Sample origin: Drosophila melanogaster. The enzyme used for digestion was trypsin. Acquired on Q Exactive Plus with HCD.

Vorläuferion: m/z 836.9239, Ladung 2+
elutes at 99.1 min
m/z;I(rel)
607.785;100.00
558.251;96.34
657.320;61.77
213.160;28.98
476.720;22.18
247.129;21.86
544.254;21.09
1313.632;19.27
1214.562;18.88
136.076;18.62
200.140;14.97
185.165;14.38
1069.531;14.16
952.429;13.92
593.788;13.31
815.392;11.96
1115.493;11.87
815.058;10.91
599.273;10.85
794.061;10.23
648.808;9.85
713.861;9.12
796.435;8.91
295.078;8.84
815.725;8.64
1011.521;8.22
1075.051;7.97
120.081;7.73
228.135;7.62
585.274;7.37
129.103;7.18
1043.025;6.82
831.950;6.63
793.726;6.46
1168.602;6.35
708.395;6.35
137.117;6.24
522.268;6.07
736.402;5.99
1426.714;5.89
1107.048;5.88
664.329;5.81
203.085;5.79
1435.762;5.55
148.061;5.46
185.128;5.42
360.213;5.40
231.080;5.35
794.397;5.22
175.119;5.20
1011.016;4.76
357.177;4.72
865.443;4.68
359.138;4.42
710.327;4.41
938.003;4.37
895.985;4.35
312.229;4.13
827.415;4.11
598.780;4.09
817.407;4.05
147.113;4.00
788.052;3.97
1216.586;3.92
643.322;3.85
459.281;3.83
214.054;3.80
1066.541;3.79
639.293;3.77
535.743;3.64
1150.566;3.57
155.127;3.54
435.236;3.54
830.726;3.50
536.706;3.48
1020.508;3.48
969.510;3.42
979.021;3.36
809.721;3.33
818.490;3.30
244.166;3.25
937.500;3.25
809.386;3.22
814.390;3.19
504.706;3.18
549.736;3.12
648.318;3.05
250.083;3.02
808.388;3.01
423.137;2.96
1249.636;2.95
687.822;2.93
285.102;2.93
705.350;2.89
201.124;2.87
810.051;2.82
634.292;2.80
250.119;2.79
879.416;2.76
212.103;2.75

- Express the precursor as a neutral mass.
  The m/z less the proton mass (1.00728), all multiplied by 2, is 1671.833 Da.

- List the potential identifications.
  {"M(ox)HPSVAAQNYVVLVE": "near certain, 99%"}

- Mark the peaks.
  148.06 is y1, 247.13 is y2, 360.21 is y3, 459.28 is y4, 285.10 is b2, 639.29 is b6, 710.33 is b7, 952.43 is b9, 476.72 is b9^2, 1115.49 is b10, 558.25 is b10^2, 1214.56 is b11, 607.79 is b11^2, 1313.63 is b12, 657.32 is b12^2, 1426.71 is b13, 713.86 is b13^2, 549.74 is b10-NH3^2, 1150.57 is b11-CH4SO, 598.78 is b11-H2O^2, 599.27 is b11-NH3^2, 1249.64 is b12-CH4SO, 648.32 is b12-H2O^2, 648.81 is b12-NH3^2, 705.35 is b13-NH3^2, 185.17 is int(VL-CO), 213.16 is int(VL), 312.23 is int(VVL), 136.08 is immonium Y

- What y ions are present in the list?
  y1, y2, y3 and y4.

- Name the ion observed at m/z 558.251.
  m/z 558.251 is labelled b10^2, which refers to the first 10 residues (MHPSVAAQNY), charge 2+.